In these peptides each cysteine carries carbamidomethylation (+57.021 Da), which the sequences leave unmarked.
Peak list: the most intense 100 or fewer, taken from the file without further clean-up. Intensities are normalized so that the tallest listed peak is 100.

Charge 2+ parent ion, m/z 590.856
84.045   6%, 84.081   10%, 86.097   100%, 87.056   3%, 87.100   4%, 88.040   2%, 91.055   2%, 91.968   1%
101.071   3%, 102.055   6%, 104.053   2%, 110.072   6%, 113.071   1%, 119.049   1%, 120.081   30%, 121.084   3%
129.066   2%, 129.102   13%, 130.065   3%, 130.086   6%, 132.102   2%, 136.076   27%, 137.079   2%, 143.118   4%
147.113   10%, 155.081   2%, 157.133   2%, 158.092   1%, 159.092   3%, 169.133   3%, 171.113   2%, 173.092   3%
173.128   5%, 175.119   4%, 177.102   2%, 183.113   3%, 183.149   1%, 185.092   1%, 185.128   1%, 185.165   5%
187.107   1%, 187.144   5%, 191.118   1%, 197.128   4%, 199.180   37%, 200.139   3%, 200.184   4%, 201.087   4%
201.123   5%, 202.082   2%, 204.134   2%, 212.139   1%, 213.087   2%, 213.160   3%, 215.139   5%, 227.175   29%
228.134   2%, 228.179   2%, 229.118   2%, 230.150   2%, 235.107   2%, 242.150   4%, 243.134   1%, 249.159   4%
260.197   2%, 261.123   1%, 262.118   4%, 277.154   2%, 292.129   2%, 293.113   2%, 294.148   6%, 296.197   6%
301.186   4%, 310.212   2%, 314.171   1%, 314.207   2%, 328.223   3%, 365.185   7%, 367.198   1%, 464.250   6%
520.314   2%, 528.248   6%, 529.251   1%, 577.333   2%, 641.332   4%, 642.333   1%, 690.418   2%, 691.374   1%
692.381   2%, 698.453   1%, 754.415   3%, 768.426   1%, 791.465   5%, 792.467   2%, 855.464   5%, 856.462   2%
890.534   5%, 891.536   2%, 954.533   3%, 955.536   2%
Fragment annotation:
- 147.113: y(1)
- 294.148: y(2)
- 365.185: y(3)
- 528.248: y(4)
- 641.332: y(5)
- 754.415: y(6)
- 855.464: y(7)
- 954.533: y(8)
- 227.175: b(2)
- 129.102: y(1)-H2O
- 130.086: y(1)-NH3
- 230.150: y(2)-CH4SO
- 301.186: y(3)-CH4SO
- 464.250: y(4)-CH4SO
- 577.333: y(5)-CH4SO
- 690.418: y(6)-CH4SO
- 791.465: y(7)-CH4SO
- 890.534: y(8)-CH4SO
- 199.180: a(2)
- 173.128: int(VT-CO)
- 183.113: int(VT-H2O)
- 185.165: int(LV-CO)
- 187.144: int(TL-CO)
- 197.128: int(TL-H2O)
- 201.123: int(VT)
- 213.160: int(LV)
- 215.139: int(TL)
- 235.107: int(YA)
- 249.159: int(LY-CO)
- 277.154: int(LY)
- 296.197: int(LVT-H2O)
- 310.212: int(TLL-H2O)
- 314.207: int(LVT)
- 328.223: int(TLL)
- 84.081: imm. K-NH3
- 86.097: imm. L/I
- 104.053: imm. M
- 136.076: imm. Y
- 87.100: imm. L/I+i
- 137.079: imm. Y+i
- 200.184: a(2)+i
- 228.179: b(2)+i
- 529.251: y(4)+i
- 642.333: y(5)+i
- 792.467: y(7)-CH4SO+i
- 856.462: y(7)+i
- 891.536: y(8)-CH4SO+i
- 955.536: y(8)+i
Potential peptides:
- ILVTLLYAM[+15.9949]K: 99%
PTMs: oxidation on M9; Formula: C56H97N11O14S; Theoretical neutral mass: 1179.6937 Da; Matched intensity: 71%; Order not fixed by the main ion series: none

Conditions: Digestion: trypsin. Instrument: Q Exactive; fragmentation: HCD.